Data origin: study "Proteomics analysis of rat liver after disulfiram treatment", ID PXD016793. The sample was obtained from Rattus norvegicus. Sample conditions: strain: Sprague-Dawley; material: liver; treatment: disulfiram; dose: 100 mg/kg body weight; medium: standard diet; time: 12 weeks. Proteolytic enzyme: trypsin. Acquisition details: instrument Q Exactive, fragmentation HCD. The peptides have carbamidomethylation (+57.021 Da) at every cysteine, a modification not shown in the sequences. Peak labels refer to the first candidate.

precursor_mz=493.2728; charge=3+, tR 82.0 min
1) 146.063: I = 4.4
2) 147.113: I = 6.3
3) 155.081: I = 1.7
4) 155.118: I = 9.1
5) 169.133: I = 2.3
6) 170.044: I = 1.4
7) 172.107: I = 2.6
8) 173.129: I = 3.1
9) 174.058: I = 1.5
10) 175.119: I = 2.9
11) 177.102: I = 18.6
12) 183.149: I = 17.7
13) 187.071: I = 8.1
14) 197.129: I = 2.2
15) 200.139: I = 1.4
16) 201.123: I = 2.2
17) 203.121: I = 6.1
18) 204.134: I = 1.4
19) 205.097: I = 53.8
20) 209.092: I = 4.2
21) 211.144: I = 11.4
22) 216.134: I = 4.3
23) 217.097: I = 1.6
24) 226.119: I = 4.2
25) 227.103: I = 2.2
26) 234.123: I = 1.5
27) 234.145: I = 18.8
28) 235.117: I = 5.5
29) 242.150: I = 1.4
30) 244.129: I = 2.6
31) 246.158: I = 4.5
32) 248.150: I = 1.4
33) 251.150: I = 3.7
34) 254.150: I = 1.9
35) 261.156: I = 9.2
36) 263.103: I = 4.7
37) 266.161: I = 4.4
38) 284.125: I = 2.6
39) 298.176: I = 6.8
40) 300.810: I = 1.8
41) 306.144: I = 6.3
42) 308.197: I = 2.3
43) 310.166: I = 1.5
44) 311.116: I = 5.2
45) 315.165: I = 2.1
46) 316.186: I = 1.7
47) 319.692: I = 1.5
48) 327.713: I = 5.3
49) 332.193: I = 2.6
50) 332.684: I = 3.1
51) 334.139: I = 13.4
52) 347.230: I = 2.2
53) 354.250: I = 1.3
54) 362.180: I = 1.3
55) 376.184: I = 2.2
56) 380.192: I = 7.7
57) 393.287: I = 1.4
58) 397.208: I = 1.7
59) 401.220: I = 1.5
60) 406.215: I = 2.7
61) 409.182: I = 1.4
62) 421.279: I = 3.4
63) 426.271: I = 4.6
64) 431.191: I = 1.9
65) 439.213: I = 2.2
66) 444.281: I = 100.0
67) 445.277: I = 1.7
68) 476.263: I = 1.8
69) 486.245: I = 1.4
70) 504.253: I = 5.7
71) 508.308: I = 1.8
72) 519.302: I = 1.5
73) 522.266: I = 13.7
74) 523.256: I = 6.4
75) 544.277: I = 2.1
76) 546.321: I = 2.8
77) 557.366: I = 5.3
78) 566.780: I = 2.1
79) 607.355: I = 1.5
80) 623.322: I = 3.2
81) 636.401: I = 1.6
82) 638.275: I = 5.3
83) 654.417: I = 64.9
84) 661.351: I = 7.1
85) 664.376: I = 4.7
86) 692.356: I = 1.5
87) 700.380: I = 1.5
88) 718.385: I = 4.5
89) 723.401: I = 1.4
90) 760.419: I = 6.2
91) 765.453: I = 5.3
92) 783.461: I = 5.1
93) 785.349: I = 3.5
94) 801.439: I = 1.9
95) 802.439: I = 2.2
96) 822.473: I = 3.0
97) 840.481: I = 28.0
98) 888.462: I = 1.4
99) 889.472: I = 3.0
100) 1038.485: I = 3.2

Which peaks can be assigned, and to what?
| m/z | ion |
|---|---|
| 147.113 | y1+ +K |
| 204.134 | y2+ +G |
| 332.193 | y3+ +Q |
| 445.277 | y4+ +L |
| 546.321 | y5+ +T |
| 661.351 | y6+ +D |
| 760.419 | y7+ +V |
| 235.117 | b2+ +HP |
| 409.182 | b4+ +SS |
| 205.097 | b4++ |
| 522.266 | b5+ +L |
| 310.166 | b6++ +P |
| 718.385 | b7+ +V |
| 315.165 | y3-NH3+ |
| 504.253 | b5-H2O+ |
| 700.380 | b7-H2O+ |

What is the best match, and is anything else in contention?
HPSSLPVVDTLQGK
Estimated confidence: 99%

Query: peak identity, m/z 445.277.
m/z 445.277 = y4+; the last 4 residues (LQGK), charge 1+.

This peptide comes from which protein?
Carboxylesterase 1E (Ces1e, Q63108), residues 19 to 32; the same sequence is also encoded elsewhere (other genes: 1).

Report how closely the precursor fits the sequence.
Expected m/z 493.2718; deviation +2.0 ppm.